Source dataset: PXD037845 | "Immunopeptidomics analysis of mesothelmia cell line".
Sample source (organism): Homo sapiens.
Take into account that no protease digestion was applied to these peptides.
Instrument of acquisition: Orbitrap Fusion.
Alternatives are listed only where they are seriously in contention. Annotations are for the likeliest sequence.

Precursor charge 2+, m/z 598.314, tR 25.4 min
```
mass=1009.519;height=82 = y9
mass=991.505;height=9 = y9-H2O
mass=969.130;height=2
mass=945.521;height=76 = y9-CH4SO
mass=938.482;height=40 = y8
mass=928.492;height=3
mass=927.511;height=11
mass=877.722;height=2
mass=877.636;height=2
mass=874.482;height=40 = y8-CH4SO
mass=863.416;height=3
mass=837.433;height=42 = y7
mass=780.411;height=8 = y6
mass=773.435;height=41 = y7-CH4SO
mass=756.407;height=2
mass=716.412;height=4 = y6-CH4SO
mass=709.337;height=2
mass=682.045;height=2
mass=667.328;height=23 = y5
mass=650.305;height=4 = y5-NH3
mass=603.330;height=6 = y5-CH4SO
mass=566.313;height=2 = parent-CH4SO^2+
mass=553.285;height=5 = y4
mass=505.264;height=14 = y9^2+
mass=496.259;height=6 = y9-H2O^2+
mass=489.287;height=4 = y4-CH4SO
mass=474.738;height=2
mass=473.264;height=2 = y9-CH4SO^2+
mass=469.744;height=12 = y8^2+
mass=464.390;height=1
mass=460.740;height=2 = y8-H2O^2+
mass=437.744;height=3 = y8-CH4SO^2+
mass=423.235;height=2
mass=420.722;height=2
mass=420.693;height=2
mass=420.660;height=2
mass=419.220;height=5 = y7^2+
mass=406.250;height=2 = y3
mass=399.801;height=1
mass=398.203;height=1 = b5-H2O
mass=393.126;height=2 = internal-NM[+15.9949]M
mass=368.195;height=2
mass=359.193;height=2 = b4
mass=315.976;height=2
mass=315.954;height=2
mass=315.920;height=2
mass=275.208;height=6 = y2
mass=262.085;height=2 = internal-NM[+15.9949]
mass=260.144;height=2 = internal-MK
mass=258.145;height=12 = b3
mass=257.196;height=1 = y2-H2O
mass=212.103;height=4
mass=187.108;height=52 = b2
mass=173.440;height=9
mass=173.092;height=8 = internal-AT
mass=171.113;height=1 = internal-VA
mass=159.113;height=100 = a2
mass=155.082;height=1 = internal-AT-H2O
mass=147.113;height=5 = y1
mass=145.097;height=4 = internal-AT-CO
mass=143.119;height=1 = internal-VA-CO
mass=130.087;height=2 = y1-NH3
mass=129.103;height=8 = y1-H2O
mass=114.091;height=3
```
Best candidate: SVATGLNM[+15.9949]MKK (very likely); alternatively SVATGLNMM[+15.9949]KK (long shot)
The doubt is over which residue is modified.
Mods: oxidation on M8
Matched intensity: 91%
Cleavages seen: 9 of 10
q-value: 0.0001
Source protein: BAR/IMD domain-containing adapter protein 2-like 1 (BAIAP2L1, Q9UHR4)
Measured neutral mass: 1194.613 Da